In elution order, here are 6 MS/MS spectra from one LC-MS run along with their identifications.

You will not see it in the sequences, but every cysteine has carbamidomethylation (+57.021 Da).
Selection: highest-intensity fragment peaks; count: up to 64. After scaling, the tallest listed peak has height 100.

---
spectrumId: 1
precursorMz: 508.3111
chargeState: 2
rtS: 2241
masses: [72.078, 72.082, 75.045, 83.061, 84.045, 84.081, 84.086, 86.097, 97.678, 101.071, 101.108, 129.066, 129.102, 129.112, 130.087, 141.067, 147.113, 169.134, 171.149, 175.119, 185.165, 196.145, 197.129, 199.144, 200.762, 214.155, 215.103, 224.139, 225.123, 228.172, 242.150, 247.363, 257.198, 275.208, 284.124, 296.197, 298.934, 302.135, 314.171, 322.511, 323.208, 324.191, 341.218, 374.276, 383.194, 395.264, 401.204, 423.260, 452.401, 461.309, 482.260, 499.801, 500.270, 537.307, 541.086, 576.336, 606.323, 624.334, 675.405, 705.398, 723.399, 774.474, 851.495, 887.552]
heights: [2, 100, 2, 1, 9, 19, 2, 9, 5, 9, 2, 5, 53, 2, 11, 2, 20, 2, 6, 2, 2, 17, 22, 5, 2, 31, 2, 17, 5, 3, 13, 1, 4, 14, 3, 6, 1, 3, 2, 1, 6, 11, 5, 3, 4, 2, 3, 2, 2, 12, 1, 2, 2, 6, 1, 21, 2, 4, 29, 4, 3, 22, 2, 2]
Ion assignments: 147.113: y1, 275.208: y2, 374.276: y3, 461.309: y4, 576.336: y5, 675.405: y6, 774.474: y7, 887.552: y8, 242.150: b2, 341.218: b3, 129.102: y1-H2O, 130.087: y1-NH3, 257.198: y2-H2O, 224.139: b2-H2O, 225.123: b2-NH3, 323.208: b3-H2O, 324.191: b3-NH3, 423.260: b4-NH3, 537.307: b5-H2O, 624.334: b6-H2O, 723.399: b7-H2O, 851.495: b8-H2O, 101.071: a1, 214.155: a2, 499.801: precursor-NH3++, 171.149: internal VV-CO, 199.144: internal VV, 215.103: internal VD, 228.172: internal VK, 284.124: internal VDS-H2O, 302.135: internal VDS, 314.171: internal VVD, 401.204: internal VVDS, 72.082: immonium V, 84.045: immonium Q-NH3, 84.081: immonium K-NH3, 86.097: immonium L/I, 101.108: immonium K
Candidate: QLVVDSVKK (prob. 99%)
Chemical formula: C45H82N12O14
Explained intensity: 83%

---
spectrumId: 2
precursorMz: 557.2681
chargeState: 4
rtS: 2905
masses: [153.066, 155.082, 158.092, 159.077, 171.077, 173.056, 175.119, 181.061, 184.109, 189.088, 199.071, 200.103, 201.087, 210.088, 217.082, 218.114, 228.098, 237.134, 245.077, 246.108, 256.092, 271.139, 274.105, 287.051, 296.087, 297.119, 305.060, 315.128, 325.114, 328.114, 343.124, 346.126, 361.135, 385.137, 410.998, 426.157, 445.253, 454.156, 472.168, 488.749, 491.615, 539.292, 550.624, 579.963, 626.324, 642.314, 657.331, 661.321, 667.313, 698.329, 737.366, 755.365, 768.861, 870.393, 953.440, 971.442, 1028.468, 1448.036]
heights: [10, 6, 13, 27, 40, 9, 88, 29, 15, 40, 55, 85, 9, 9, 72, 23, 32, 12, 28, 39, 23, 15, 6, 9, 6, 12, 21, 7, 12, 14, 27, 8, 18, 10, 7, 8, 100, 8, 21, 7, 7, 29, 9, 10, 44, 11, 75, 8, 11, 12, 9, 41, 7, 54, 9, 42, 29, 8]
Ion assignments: 175.119: y1, 445.253: y4, 657.331: y6, 642.314: y13++, 550.624: y16+++, 246.108: b3, 361.135: b4, 158.092: y1-NH3, 228.098: b3-H2O, 343.124: b4-H2O, 472.168: b5-H2O, 953.440: b20-H2O++, 218.114: a3, 256.092: internal GTD-H2O, 271.139: internal AAQ, 274.105: internal GTD, 328.114: internal TDE-H2O, 346.126: internal TDE, 539.292: internal PRLGD
Candidate: SGTDESPRLGDGPGSRPDAAQR (prob. 90%)
Chemical formula: C88H144N32O36
Explained intensity: 40%

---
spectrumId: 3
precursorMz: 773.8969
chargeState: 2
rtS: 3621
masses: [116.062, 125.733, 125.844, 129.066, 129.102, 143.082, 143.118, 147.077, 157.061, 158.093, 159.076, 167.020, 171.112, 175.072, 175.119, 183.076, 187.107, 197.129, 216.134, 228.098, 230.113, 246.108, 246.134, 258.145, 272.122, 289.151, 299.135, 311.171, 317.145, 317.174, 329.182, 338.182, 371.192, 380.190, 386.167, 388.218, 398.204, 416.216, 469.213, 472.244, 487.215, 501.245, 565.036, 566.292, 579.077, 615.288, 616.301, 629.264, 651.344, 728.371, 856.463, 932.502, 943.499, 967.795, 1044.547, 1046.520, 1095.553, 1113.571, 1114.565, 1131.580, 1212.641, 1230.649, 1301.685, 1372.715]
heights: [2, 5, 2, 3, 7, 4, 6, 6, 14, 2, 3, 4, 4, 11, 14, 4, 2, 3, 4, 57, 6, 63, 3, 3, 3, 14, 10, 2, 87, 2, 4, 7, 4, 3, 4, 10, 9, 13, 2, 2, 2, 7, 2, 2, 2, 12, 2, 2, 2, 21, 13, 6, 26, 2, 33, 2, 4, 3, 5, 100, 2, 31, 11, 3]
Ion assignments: 175.119: y1, 338.182: y2, 501.245: y3, 615.288: y4, 728.371: y5, 856.463: y6, 943.499: y7, 1044.547: y8, 1131.580: y9, 566.292: y9++, 1230.649: y10, 1301.685: y11, 651.344: y11++, 1372.715: y12, 175.072: b2, 246.108: b3, 317.145: b4, 416.216: b5, 932.502: b10, 158.093: y1-NH3, 1113.571: y9-H2O, 1212.641: y10-H2O, 157.061: b2-H2O, 228.098: b3-H2O, 299.135: b4-H2O, 398.204: b5-H2O, 147.077: a2, 289.151: a4, 388.218: a5, 143.082: internal AA, 143.118: internal AV-CO, 159.076: internal SA, 171.112: internal AV, 187.107: internal VS, 216.134: internal SK, 230.113: internal SAA, 258.145: internal AVS, 329.182: internal SAAV
Candidate: SSAAVSTSKLNYYR (prob. 99%)
Chemical formula: C67H107N19O23
Explained intensity: 89%

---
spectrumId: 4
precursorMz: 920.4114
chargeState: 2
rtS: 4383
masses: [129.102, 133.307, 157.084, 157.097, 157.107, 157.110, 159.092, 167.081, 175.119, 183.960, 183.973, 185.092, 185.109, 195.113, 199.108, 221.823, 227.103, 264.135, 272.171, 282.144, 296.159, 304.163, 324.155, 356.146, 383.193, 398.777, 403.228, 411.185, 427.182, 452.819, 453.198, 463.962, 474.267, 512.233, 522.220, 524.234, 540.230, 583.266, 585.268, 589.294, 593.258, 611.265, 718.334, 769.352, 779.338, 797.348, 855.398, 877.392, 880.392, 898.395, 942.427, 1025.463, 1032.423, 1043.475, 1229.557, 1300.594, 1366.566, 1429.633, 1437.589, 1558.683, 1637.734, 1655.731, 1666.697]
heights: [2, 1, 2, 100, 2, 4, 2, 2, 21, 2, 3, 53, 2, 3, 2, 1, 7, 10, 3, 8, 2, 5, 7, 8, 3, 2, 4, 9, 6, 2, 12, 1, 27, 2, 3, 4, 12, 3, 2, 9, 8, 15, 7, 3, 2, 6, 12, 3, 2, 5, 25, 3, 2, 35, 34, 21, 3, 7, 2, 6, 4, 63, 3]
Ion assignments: 175.119: y1, 304.163: y2, 403.228: y3, 474.267: y4, 589.294: y5, 718.334: y6, 855.398: y7, 942.427: y8, 1043.475: y9, 1229.557: y10, 1300.594: y11, 1429.633: y12, 1558.683: y13, 1655.731: y14, 185.092: b2, 282.144: b3, 411.185: b4, 540.230: b5, 611.265: b6, 797.348: b7, 898.395: b8, 1366.566: b12, 1437.589: b13, 157.107: y1-H2O, 1025.463: y9-H2O, 1637.734: y14-H2O, 167.081: b2-H2O, 264.135: b3-H2O, 522.220: b5-H2O, 593.258: b6-H2O, 779.338: b7-H2O, 880.392: b8-H2O, 157.097: a2, 383.193: a4, 512.233: a5, 769.352: a7, 195.113: internal PP, 199.108: internal PE-CO, 227.103: internal PE, 324.155: internal PPE, 356.146: internal PEE, 427.182: internal PEEA, 453.198: internal PPEE, 524.234: internal PPEEA, 159.092: immonium W
Candidate: SPPEEAWTSHEDAVER (prob. 99%)
Chemical formula: C78H114N22O30
Explained intensity: 94%

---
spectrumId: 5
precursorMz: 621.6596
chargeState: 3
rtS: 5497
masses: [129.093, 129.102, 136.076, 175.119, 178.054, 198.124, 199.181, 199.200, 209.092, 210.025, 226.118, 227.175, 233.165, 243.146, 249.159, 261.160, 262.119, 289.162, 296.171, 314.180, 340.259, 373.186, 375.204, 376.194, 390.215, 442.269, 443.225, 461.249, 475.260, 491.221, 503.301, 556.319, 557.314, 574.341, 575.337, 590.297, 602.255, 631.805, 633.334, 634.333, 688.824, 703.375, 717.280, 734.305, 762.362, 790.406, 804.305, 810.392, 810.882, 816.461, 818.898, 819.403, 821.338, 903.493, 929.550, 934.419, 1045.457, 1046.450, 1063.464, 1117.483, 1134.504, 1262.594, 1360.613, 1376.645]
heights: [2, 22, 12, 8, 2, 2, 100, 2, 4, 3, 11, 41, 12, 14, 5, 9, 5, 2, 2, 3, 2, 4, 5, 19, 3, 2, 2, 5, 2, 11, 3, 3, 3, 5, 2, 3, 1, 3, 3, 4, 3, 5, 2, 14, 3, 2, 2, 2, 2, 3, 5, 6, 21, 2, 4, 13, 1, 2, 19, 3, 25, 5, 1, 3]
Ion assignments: 175.119: y1, 289.162: y2, 376.194: y3, 491.221: y4, 734.305: y6, 821.338: y7, 934.419: y8, 1063.464: y9, 1134.504: y10, 1262.594: y11, 631.805: y11++, 1376.645: y12, 688.824: y12++, 762.362: y13++, 818.898: y14++, 227.175: b2, 340.259: b3, 929.550: b8, 602.255: y5-H2O, 717.280: y6-NH3, 804.305: y7-NH3, 1045.457: y9-H2O, 1117.483: y10-NH3, 810.392: y14-NH3++, 199.181: a2, 233.165: internal IF-CO, 243.146: internal NK, 261.160: internal IF, 262.119: internal FN, 314.180: internal NKA, 375.204: internal IFN, 390.215: internal FNK, 442.269: internal KAEL, 443.225: internal NKAE, 461.249: internal FNKA, 503.301: internal IFNK, 819.403: y14++ iso1
Candidate: LIIFNKAELSNEDSNR (prob. 99%)
Chemical formula: C80H131N23O28
Explained intensity: 77%

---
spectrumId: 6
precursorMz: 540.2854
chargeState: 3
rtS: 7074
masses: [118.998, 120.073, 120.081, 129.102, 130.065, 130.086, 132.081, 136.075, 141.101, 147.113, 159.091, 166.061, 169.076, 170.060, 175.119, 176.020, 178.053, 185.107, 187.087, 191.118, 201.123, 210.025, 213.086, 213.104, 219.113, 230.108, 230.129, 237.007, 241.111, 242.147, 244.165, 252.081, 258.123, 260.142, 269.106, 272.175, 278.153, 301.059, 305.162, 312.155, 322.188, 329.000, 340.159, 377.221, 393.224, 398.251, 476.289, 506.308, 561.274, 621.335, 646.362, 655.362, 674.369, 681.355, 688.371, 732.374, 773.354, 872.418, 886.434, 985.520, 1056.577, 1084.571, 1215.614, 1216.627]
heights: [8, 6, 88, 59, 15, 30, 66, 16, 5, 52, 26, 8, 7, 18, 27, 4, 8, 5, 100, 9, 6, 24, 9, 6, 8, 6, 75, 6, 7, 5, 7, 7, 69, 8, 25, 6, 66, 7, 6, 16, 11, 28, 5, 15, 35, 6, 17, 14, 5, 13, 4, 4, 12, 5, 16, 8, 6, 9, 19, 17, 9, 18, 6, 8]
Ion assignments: 147.113: y1, 278.153: y2, 377.221: y3, 476.289: y4, 688.371: y6, 258.123: b2, 655.362: b5, 129.102: y1-H2O, 130.086: y1-NH3, 260.142: y2-H2O, 230.129: a2, 312.155: internal PDV, 398.251: internal IQR, 561.274: internal QRFE, 120.081: immonium F, 159.091: immonium W
Candidate: AWIQRFEPDVVMK (prob. 98%)
Chemical formula: C75H115N19O19S
Explained intensity: 46%

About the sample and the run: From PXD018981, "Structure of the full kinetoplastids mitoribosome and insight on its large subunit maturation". The study's record names Leishmania tarentolae and Trypanosoma cruzi cruzi. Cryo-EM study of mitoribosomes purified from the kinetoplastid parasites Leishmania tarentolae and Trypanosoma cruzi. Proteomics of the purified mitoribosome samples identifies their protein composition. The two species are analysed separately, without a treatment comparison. Protease: trypsin. Instrument = Q Exactive; fragmentation = HCD.